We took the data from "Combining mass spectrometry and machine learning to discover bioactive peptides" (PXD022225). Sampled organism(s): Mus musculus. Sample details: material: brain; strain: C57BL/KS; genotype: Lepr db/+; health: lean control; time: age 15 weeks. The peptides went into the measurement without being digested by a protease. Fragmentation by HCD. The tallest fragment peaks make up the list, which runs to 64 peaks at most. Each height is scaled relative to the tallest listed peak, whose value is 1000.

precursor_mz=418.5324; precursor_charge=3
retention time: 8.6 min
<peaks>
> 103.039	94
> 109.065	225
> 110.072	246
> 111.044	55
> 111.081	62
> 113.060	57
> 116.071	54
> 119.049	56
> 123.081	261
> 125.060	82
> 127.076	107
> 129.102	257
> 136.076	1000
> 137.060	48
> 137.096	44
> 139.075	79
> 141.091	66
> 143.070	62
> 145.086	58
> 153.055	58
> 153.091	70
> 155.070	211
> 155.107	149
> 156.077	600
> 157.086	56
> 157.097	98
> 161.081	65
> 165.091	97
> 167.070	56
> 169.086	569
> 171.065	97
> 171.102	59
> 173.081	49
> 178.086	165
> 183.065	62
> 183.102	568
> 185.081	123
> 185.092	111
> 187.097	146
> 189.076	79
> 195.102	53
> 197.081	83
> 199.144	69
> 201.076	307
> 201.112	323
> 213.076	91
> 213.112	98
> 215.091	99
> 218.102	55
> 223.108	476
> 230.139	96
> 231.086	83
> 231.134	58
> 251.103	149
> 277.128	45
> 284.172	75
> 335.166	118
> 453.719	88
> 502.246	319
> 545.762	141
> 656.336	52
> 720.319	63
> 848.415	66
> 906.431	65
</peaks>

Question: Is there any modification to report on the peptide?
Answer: No, nothing to report.

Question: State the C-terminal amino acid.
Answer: Histidine (H).

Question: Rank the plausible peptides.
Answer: YSPSYKEDKH
Estimated confidence: 0.99

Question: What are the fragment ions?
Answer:
y1 156.077
y2 284.172
y5 656.336
y7 906.431
y7++ 453.719
y8++ 502.246
y8+++ 335.166
y9++ 545.762
b2 251.103
a2 223.108
internal PSYKED 720.319
immonium H 110.072
immonium Y 136.076